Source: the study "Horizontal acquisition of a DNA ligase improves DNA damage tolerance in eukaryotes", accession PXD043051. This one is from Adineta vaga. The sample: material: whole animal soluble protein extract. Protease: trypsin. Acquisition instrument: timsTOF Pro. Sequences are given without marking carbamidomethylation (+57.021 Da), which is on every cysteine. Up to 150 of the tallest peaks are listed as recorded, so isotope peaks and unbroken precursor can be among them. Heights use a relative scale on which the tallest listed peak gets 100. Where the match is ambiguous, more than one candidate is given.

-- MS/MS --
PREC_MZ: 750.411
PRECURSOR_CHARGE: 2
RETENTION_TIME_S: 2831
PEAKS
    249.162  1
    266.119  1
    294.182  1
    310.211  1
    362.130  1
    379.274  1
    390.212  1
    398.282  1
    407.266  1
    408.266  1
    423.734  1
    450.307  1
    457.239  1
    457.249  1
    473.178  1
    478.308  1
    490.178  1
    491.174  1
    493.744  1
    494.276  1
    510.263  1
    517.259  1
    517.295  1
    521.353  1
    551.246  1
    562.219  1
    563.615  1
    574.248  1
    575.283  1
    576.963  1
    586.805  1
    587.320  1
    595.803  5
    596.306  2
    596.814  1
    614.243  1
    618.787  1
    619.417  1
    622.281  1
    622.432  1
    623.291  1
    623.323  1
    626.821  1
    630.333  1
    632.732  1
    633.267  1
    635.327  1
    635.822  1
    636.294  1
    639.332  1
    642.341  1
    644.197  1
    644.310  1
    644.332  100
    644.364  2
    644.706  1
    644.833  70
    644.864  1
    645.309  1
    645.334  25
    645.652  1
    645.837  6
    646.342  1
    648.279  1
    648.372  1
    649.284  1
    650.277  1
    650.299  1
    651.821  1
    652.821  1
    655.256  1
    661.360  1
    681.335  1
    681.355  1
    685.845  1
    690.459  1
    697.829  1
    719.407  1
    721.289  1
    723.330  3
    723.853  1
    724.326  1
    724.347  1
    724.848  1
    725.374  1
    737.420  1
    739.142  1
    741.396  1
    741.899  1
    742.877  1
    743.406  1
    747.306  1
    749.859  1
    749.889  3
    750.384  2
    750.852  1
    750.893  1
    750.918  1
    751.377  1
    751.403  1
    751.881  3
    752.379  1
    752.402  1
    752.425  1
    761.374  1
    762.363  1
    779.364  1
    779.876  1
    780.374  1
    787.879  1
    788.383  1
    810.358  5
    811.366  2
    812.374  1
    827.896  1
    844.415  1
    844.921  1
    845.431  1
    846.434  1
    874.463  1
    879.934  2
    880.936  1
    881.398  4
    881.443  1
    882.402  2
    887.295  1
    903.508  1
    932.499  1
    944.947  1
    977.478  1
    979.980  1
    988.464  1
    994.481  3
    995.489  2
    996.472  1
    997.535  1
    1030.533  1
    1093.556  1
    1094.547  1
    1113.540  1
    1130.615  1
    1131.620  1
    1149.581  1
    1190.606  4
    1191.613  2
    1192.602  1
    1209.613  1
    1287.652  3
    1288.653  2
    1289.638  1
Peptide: LVPPVLASTASSSDR
Chance of being right: 99%
Elemental formula: C64H110N18O23
Calculated mass: 1498.7991 Da
Explained intensity: 78%
Bond coverage: 9 of 14
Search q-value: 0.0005
Interpreted peaks:
int(VPP): 294.182
b3: 310.211
a4: 379.274
b4: 407.266
b4 M+1: 408.266
y5: 551.246
y12-H2O^2+: 586.805
y12^2+: 595.803
y12^2+ M+1: 596.306
b6: 619.417
y6: 622.281
y13-H2O^2+: 635.327
y13^2+: 644.332
y13^2+ M+1: 644.833
y13^2+ M+2: 645.334
y13^2+ M+3: 645.837
b7: 690.459
y7: 723.330
precursor-H2O^2+: 741.396
precursor-H2O^2+ M+1: 741.899
y8: 810.358
y8 M+1: 811.366
y8 M+2: 812.374
y9: 881.398
y9 M+1: 882.402
y10: 994.481
y10 M+1: 995.489
y11: 1093.556
y12: 1190.606
y12 M+1: 1191.613
y13: 1287.652
y13 M+1: 1288.653